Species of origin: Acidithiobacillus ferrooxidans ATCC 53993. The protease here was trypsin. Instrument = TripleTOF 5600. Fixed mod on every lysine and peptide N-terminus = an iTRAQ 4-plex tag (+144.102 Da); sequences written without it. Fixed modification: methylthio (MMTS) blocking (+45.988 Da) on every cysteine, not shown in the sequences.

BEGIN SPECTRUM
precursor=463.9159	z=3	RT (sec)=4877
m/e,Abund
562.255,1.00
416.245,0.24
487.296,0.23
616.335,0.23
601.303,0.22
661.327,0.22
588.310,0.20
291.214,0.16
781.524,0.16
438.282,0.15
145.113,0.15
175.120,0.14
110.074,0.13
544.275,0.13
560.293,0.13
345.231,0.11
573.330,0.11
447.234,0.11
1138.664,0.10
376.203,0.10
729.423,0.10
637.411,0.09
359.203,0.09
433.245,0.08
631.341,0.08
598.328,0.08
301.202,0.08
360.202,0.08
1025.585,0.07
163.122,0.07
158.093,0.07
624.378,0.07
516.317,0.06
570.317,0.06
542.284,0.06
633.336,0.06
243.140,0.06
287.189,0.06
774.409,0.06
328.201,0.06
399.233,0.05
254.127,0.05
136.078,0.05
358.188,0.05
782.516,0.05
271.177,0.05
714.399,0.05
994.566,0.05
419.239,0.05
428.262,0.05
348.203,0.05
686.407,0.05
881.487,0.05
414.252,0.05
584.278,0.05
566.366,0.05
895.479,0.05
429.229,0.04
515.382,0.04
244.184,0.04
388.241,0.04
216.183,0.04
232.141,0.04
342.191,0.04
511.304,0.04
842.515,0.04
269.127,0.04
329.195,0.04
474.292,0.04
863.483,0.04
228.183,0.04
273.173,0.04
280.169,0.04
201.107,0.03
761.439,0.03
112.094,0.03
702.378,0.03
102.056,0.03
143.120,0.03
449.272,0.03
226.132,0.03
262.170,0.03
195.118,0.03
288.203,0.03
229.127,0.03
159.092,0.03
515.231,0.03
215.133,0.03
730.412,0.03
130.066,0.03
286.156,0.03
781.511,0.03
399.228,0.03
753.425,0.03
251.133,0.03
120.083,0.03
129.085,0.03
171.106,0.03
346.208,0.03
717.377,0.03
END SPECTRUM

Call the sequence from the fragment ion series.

The precursor ion at m/z 463.9159 carries charge 3+, so its neutral mass is 1388.726 Da.

y ladder (C-terminus first), start = water + proton (19.018):
y1 175.120: +156.102 = R
y2 288.203: +113.083 = L/I
y3 345.231: +57.028 = G
y5 487.296: +142.065 = a gap consistent with A + A
y6 616.335: +129.039 = E
y7 729.423: +113.088 = L/I
What is left from the last y ion to MH+: 660.31 = a stretch that the mass alone does not identify

Series: b; read from: N-terminus; start: a proton (1.007):
b1 232.141: +231.134 = S with the terminal +144.10
b? 447.234: +215.093 = a gap that fits N + T, or Q + S (order open)
b? 562.255: +115.021 = D
b? 661.327: +99.072 = V
b? 774.409: +113.082 = L/I

The steps fix S<gap 215.093>DVLE<gap 142.065>GLR, where a mass stands for residues that they leave open. Leu and Ile weigh the same, so both are written L.

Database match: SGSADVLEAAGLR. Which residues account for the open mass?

215.093 Da is GSA, whose residues add up to 215.091.
142.065 Da is AA, whose residues add up to 142.074.
Peptide mass: 1388.738 Da (calculated).

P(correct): 99%
Peak annotations:
immonium E 102.056
y1-NH3 158.093
y1 175.120
b1 232.141
y2-NH3 271.177
y2 288.203
y3-NH3 328.201
y3 345.231
a3 348.203
b3-H2O 358.188
y4-NH3 399.233
a4 419.239
b4-H2O 429.229
b4 447.234
y5 487.296
y11-H2O++ 542.284
b5 562.255
y6-H2O 598.328
y6 616.335
b6 661.327
y7 729.423
b7 774.409